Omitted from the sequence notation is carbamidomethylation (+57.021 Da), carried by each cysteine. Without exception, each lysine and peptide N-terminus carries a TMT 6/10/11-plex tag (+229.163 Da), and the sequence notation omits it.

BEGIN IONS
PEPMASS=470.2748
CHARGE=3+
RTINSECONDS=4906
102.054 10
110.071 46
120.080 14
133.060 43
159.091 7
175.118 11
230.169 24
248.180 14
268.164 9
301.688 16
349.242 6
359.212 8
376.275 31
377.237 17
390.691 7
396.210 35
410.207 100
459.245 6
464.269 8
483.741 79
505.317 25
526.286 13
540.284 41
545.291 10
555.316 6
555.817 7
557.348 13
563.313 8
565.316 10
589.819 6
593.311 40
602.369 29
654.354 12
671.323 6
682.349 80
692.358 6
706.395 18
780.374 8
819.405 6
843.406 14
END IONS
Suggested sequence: FSELTPEK (near certain)
Error: +0.7 ppm
Share of listed intensity explained: 29%
Cleavages seen: 7 of 7
Neutral mass: 1407.803 Da
Peak annotations:
102.054	imm. E
120.080	imm. F
230.169	cleaved tag
301.688	y3^2+
349.242	a1
376.275	y1
377.237	b1
464.269	b2
505.317	y2
565.316	a3
593.311	b3
602.369	y3
706.395	b4

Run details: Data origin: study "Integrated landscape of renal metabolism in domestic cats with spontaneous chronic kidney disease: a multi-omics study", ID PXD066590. Sample species: Felis catus. Sample details: material: kidney cortex. Peptides were produced with trypsin as the protease. The instrument was Orbitrap Fusion Lumos.